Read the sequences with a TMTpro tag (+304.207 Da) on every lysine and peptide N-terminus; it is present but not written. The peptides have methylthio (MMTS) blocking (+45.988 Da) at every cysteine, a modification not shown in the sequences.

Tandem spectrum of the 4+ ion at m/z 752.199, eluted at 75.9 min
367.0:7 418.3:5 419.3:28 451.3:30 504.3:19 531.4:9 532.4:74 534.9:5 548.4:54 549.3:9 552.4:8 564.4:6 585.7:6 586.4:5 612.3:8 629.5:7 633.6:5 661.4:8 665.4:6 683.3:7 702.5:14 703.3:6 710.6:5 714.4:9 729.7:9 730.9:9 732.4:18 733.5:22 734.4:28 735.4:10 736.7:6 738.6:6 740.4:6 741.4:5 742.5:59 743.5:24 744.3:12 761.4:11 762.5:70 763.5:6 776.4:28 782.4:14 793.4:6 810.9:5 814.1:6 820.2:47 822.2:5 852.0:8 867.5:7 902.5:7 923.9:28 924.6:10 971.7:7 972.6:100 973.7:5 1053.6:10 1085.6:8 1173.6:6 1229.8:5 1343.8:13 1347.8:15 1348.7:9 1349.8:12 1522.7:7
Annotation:
  451.3 y1
  548.4 y2
  661.4 y3
  732.4 y4
  367.0 y4^2
  734.4 b8^2
  782.4 b9^2
  810.9 b10^2
  867.5 b11^2
  923.9 b12^2
  972.6 b13^2
  1229.8 b19^2
  714.4 y4-H2O
  761.4 y13-H2O^2
  762.5 a5
  549.3 y2 13C
Assignment: SVSLVKDEPGLLPEGGSALPK, probability 0.99
Modifications: only the fixed ones
Bonds covered: 10 of 20
From protein: NHS-like protein 2 (NHSL2, Q5HYW2)
Organism: Homo sapiens

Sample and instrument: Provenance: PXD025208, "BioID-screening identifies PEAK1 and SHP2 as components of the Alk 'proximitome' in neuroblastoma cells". Sample species: Homo sapiens. Conditions of this sample: strain: neuroblastoma cell line expressing inducible ALK-BirA*; material: cells; extract: streptavidin pull-down of biotinylated proteins. Cleavage enzyme: trypsin. Instrument: Orbitrap Fusion Lumos (fragmentation by CID). Fragment m/z values are accurate only to about 0.5.